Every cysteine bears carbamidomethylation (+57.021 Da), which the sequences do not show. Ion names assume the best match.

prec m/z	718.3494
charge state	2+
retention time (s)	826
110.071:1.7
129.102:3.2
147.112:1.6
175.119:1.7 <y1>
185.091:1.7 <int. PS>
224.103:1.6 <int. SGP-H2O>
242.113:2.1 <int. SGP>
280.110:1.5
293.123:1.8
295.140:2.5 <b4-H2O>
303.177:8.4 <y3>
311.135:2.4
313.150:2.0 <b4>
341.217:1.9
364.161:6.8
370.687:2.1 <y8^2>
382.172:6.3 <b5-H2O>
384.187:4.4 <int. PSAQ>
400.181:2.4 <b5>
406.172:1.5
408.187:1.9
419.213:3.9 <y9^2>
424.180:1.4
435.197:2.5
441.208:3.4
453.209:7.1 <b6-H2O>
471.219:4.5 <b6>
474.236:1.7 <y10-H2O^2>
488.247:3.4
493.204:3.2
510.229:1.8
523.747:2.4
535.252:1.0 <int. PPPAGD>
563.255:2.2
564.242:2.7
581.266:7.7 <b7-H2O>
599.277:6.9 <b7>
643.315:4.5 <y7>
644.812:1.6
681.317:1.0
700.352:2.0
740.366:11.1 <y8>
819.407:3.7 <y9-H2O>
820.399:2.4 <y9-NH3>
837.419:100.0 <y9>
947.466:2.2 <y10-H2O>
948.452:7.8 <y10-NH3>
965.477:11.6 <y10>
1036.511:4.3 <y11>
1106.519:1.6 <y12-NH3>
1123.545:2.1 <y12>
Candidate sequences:
  ASGPSAQPPPAGDGAR (0.99)
Modifications: none
Error: -0.6 ppm
Source protein: Inactive phospholipid phosphatase 7 (PLPP7, Q8NBV4)
Location: 42-57
Neutral mass: 1434.684 Da
Residues the ladder does not order: A1-P4, P10-D13, G14-A15

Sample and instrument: The material is from Homo sapiens. The sample: material: right atrium biopsy; clinical group: mitral valve regurgitation; fraction: 9. The protease used was trypsin. Note that the data were acquired on Q Exactive with HCD fragmentation.